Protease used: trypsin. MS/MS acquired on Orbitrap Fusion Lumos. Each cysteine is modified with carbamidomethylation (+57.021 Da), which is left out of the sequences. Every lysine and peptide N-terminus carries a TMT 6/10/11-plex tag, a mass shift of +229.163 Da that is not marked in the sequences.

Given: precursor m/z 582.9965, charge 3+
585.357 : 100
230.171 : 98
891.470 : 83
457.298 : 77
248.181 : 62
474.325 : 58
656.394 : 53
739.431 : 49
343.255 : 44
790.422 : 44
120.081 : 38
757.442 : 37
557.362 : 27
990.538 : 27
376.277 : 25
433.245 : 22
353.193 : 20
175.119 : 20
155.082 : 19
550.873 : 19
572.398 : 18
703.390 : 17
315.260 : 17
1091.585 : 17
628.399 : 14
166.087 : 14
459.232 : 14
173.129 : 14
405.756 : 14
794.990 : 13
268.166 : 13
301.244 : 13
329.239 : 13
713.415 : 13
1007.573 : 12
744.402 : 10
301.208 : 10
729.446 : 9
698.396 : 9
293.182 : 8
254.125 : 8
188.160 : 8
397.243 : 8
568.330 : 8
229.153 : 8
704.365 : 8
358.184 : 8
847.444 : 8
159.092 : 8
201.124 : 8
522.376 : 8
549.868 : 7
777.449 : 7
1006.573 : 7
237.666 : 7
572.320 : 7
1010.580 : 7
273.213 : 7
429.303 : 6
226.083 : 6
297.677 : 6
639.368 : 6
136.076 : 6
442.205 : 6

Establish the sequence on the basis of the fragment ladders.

Charge 3+ and m/z 582.9965 put the neutral mass of the precursor at 1745.968 Da.

Beginning at water plus a proton (19.018), read the y ions from the C-terminus:
y1 166.087: +147.069 = F
y? 433.245: +267.158 = a stretch that the mass alone does not identify
y? 703.390: +270.145 = a gap (could be N + R, in either order)
y? 790.422: +87.032 = S
y? 891.470: +101.048 = T
y? 990.538: +99.068 = V
y? 1091.585: +101.047 = T
Going from the last y ion to the whole peptide (MH+): 655.39 = a stretch that the mass alone does not identify

b ladder (N-terminus first), start = proton (1.007):
b1 343.255: +342.248 = L/I with the terminal +229.16
b2 457.298: +114.043 = N
b3 585.357: +128.059 = Q
b4 656.394: +71.037 = A
b5 757.442: +101.048 = T

The steps fix LNQATVTS[270.145][267.158]F, where a mass stands for residues that they leave open. Each L may be isoleucine.

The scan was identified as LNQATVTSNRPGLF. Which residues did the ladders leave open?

270.145 = NR (calculated 270.144)
267.158 = PGL (calculated 267.158)
Whole peptide: calculated 1745.963 Da, measured 1745.968.

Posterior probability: 0.99
Marked peaks:
166.087  y1+
433.245  y4+
703.390  y6+
790.422  y7+
891.470  y8+
990.538  y9+
1091.585  y10+
343.255  b1+
457.298  b2+
585.357  b3+
656.394  b4+
757.442  b5+
572.320  y5-NH3+
568.330  b3-NH3+
639.368  b4-NH3+
739.431  b5-H2O+
315.260  a1+
429.303  a2+
557.362  a3+
628.399  a4+
729.446  a5+
155.082  PG internal
173.129  TV-CO internal
201.124  TV internal
268.166  PGL internal
358.184  SNR internal
459.232  TSNR internal
120.081  imm F
230.171  tag ion